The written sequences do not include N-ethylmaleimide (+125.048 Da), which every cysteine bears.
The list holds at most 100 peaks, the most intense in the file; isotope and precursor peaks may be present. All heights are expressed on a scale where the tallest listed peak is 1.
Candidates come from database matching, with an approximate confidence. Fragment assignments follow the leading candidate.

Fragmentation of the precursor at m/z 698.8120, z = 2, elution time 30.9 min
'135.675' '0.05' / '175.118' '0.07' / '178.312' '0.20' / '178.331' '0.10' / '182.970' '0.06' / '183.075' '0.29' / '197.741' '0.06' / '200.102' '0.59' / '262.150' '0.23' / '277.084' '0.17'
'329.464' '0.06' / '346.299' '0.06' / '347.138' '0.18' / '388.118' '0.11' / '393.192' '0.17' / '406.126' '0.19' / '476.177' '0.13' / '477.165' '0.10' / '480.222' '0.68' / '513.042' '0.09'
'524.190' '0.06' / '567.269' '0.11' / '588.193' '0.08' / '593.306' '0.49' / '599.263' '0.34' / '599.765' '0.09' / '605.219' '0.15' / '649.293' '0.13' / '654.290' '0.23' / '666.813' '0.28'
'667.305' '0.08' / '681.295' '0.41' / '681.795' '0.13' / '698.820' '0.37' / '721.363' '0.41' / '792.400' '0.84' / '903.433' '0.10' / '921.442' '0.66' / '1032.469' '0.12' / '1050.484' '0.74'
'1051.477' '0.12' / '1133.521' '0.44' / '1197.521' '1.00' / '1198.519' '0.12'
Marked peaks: y1 (175.118); y2 (262.150); y3 (393.192); y4 (480.222); y5 (593.306); y6 (721.363); y7 (792.400); y8 (921.442); y9 (1050.484); y10 (1197.521); y10^2 (599.263); b2 (200.102); b3 (347.138); b4 (476.177); b5 (605.219); y8-H2O (903.433); y9-H2O (1032.469); y10-CH4SO (1133.521); y11-H2O^2 (654.290); b2-NH3 (183.075); b5-NH3 (588.193); prec-CH4SO^2 (666.813); int(M[Oxidation]E) (277.084); int(M[Oxidation]EE-H2O) (388.118); int(M[Oxidation]EE) (406.126); int(M[Oxidation]EEA) (477.165); y10^2 M+1 (599.765); y10 M+1 (1198.519)
Putative IDs:
  AQM[Oxidation]EEAQLSMSR 99%
Chemical formula: C54H93N17O22S2
Bonds covered: 10 of 11
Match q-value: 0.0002
Measured neutral mass: 1395.609 Da
Order not shown by the fragments: A1-Q2

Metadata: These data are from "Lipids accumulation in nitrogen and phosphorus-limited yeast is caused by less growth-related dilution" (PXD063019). Species in the dataset: Yarrowia lipolytica and Rhodotorula toruloides. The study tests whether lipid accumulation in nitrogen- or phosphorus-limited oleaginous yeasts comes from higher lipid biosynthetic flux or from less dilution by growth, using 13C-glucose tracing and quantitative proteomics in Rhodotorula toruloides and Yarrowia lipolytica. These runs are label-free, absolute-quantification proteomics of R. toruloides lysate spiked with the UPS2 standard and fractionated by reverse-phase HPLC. Digested with trypsin. Fragmentation mode: HCD.